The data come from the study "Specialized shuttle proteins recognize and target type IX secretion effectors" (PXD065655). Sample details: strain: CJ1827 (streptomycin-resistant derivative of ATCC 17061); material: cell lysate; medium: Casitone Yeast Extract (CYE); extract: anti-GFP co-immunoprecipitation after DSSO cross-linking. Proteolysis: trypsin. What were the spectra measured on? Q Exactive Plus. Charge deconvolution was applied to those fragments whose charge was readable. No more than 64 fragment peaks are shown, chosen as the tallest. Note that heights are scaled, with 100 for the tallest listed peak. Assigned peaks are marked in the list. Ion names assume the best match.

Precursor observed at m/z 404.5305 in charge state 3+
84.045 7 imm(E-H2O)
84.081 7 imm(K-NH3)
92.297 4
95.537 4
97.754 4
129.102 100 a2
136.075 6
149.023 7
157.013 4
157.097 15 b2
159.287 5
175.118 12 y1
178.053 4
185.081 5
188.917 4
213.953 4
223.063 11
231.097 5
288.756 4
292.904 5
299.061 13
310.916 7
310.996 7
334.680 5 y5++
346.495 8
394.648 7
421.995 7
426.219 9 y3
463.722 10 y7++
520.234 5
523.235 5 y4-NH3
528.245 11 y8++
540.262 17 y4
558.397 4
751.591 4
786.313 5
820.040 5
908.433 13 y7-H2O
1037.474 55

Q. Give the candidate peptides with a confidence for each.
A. GVEEEKNNHR, near certain, 99%

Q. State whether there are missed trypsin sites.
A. missed=1; after K6.

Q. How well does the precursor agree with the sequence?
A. Error in ppm: +0.5 (calculated m/z 404.5303).